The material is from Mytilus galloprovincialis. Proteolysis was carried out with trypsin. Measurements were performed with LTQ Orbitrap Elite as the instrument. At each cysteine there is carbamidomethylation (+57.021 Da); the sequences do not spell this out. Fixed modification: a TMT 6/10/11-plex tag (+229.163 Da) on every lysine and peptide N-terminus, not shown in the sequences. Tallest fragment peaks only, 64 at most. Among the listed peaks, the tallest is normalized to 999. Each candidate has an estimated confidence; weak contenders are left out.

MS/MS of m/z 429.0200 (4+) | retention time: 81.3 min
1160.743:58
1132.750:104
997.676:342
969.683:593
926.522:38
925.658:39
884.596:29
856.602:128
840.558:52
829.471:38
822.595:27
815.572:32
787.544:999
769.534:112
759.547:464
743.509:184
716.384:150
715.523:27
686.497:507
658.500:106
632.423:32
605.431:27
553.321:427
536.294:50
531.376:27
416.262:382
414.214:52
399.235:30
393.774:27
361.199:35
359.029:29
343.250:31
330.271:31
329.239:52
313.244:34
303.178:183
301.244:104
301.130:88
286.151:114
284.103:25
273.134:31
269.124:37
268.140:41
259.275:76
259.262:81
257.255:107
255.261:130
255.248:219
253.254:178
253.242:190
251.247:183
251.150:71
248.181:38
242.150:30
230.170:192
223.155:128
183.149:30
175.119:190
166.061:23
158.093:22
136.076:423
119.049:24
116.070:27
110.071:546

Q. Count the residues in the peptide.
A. 10 residues in total.

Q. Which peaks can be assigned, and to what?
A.
175.119  y1 +R
303.178  y2 +Q
416.262  y3 +I
553.321  y4 +H
716.384  y5 +Y
829.471  y6 +L
926.522  y7 +P
329.239  b1 +V
686.497  b2 +K
787.544  b3 +T
884.596  b4 +P
997.676  b5 +L
1160.743  b6 +Y
158.093  y1-NH3
286.151  y2-NH3
399.235  y3-NH3
536.294  y4-NH3
769.534  b3-H2O
301.244  a1
658.500  a2
759.547  a3
856.602  a4
969.683  a5
1132.750  a6
223.155  internal HI-CO
242.150  internal IQ
251.150  internal HI
273.134  internal YH-CO
301.130  internal YH
414.214  internal LYH
110.071  H immonium
136.076  Y immonium
230.170  tag ion

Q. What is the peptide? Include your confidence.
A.
1. VKTPLYHIQR (confidence 0.90)